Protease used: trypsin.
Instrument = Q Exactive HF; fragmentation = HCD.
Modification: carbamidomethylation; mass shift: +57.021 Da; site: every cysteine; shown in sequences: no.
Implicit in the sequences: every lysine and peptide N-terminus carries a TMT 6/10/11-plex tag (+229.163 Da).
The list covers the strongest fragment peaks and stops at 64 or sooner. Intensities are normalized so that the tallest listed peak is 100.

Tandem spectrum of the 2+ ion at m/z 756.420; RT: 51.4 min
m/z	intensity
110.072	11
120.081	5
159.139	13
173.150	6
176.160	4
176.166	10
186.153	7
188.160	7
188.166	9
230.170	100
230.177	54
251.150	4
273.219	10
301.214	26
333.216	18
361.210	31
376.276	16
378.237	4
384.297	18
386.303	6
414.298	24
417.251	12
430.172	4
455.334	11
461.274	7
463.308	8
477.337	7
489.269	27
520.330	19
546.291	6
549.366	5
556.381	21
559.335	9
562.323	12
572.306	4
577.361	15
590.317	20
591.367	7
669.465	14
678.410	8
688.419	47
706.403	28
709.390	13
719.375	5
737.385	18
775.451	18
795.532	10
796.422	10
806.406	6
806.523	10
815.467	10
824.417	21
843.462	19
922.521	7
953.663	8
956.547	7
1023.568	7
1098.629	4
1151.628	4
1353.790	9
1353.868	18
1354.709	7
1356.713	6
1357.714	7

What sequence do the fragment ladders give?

The precursor at m/z 756.420, charge 2+, has a neutral mass of 1510.825 Da.

The y series goes from the C-terminus, and its starting value is water plus a proton (19.018):
y1 376.276: +357.258 = K(+229.16)
y2 463.308: +87.032 = S
y3 520.330: +57.022 = G
y4 591.367: +71.037 = A
y5 688.419: +97.052 = P
y6 775.451: +87.032 = S
y7 922.521: +147.070 = F
y8 1023.568: +101.047 = T
y9 1151.628: +128.060 = Q
From the last y ion up to MH+: 360.20 = M with the terminal +229.16

b series, reading in from the N-terminus, initial value a proton (1.007):
b1 361.210: +360.203 = M with the terminal +229.16
b2 489.269: +128.059 = Q
b3 590.317: +101.048 = T
b4 737.385: +147.068 = F
b5 824.417: +87.032 = S

It matches MQTFSPAGSK, which is 1510.822 Da by calculation.

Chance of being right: 99%
Peak labels: y1 376.276, y2 463.308, y3 520.330, y4 591.367, y5 688.419, y6 775.451, y7 922.521, y8 1023.568, y9 1151.628, b1 361.210, b2 489.269, b3 590.317, b4 737.385, b5 824.417, b3-H2O 572.306, b4-H2O 719.375, b5-H2O 806.406, a1 333.216, a2 461.274, a3 562.323, a4 709.390, a5 796.422, imm(F) 120.081, tag ion 230.170